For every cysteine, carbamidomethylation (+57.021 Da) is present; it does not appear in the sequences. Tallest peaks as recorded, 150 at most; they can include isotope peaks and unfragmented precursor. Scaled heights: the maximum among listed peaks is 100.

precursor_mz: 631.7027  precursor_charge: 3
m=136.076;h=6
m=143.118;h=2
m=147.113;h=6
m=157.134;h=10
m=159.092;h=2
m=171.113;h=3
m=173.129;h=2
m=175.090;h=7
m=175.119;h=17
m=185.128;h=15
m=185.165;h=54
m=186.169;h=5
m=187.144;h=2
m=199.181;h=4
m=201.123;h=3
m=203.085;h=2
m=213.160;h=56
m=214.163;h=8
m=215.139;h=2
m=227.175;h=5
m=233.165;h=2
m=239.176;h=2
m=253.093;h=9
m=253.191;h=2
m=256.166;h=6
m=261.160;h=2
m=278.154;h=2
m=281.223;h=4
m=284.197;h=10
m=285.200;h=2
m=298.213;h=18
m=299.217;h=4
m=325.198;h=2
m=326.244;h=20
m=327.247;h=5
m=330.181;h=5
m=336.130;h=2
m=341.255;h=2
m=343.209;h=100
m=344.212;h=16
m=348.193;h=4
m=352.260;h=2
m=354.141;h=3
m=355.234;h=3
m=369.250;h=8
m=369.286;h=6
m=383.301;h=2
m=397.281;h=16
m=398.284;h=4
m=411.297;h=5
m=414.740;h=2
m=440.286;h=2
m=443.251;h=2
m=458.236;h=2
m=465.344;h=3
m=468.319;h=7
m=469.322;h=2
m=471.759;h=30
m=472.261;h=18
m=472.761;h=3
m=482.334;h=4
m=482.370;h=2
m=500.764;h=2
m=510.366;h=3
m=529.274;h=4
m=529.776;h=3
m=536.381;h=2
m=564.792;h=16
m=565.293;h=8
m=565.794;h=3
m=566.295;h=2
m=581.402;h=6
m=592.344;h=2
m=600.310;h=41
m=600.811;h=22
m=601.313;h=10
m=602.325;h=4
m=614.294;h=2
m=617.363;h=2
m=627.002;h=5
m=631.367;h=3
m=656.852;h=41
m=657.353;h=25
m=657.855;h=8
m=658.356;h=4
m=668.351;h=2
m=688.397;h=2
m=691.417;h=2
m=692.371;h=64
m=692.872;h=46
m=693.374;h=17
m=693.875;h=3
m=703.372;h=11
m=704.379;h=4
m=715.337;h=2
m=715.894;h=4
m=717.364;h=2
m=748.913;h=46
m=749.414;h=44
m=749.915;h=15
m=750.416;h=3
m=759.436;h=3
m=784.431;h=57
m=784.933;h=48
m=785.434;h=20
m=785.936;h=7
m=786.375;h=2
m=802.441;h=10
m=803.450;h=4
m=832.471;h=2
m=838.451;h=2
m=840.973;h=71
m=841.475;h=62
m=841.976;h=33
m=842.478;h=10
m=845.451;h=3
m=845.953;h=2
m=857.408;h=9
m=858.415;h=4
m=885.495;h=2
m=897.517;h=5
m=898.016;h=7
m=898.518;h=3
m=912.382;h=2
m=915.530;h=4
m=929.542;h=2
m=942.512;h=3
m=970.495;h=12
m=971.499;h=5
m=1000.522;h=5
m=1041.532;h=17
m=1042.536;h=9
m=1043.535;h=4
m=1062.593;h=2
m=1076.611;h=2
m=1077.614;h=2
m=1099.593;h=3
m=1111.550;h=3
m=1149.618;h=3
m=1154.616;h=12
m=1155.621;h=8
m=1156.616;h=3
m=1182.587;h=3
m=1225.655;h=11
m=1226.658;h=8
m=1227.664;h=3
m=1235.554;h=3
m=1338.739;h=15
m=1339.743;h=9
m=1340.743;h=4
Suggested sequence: VLLALALAADSGLARDPAR
Conf.: almost certain
Competing matches: none
Elemental formula: C83H145N25O25
Precursor mass error: +1.0 ppm
Explained intensity: 78%
Cleavages seen: 13 of 18
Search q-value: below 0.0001
Ions assigned: y1 175.119, y3 343.209, y4 458.236, y9 942.512, y9^2 471.759, y10^2 529.274, y11^2 564.792, y12^2 600.310, y13^2 656.852, y14^2 692.371, y15^2 748.913, y16^2 784.431, y17^2 840.973, y18^2 897.517, b2 213.160, b3 326.244, b4 397.281, b5 510.366, b6 581.402, y3-H2O 325.198, y6-NH3 668.351, y8-NH3 838.451, y11-NH3 1111.550, y12-NH3 1182.587, a2 185.165, a4 369.286, a5 482.370, int. GL-CO 143.118, int. LA-CO 157.134, int. GL 171.113, int. LA 185.128, int. LL-CO 199.181, int. LL 227.175, int. ALA 256.166, int. LLA 298.213, int. LALA 369.250, int. LLAL 411.297, a2 iso1 186.169, b2 iso1 214.163, int. LLA iso1 299.217, b3 iso1 327.247, y3 iso1 344.212, b4 iso1 398.284, y9^2 iso1 472.261, y9^2 iso2 472.761, y10^2 iso1 529.776, y11^2 iso1 565.293, y11^2 iso2 565.794, y11^2 iso3 566.295, y12^2 iso1 600.811, y12^2 iso2 601.313, y13^2 iso1 657.353, y13^2 iso2 657.855, y13^2 iso3 658.356, y14^2 iso1 692.872, y14^2 iso2 693.374, y14^2 iso3 693.875, y15^2 iso1 749.414, y15^2 iso2 749.915, y15^2 iso3 750.416, y16^2 iso1 784.933, y16^2 iso2 785.434, y16^2 iso3 785.936, y17^2 iso1 841.475, y17^2 iso2 841.976, y17^2 iso3 842.478, y18^2 iso1 898.016, y18^2 iso2 898.518

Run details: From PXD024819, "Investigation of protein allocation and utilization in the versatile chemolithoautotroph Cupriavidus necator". This one is from Cupriavidus necator H16. Experimental condition: strain: H16 (DSM 428); genome: GCA_000009285.2; material: whole cells; setting: chemostat steady state; medium: minimal medium, ammonium limitation (fructose carbon source); dilution rate: 0.20 per hour. Proteins were subjected to digestion with trypsin. Instrument: Q Exactive HF; fragmentation: HCD.